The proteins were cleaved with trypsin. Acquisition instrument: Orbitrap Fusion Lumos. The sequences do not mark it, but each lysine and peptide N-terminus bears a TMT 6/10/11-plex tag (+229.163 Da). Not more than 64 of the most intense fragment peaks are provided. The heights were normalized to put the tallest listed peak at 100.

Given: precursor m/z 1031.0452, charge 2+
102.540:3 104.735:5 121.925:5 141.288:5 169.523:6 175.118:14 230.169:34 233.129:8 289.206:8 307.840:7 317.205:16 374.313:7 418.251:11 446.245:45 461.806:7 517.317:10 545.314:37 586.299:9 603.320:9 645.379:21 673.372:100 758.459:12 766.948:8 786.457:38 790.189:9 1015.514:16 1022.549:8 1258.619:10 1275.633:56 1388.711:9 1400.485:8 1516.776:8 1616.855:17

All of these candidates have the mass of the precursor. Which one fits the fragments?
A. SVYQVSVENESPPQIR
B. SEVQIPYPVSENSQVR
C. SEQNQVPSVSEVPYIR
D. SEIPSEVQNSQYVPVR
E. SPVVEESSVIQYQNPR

SEVQIPYPVSENSQVR, candidate B. b and y ions matched to peaks: 2 for A, 11 for B, 3 for C, 3 for D and 2 for E.

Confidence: 99%
Peak annotations: y_1 (175.118); cleaved tag (230.169); a_1 (289.206); b_1 (317.205); a_2 (418.251); b_2 (446.245); a_3 (517.317); b_3 (545.314); y_5-NH3 (586.299); y_5 (603.320); a_4 (645.379); b_4 (673.372); a_5 (758.459); b_5 (786.457); y_9 (1015.514); y_11-NH3 (1258.619); y_11 (1275.633); y_12 (1388.711); y_13 (1516.776)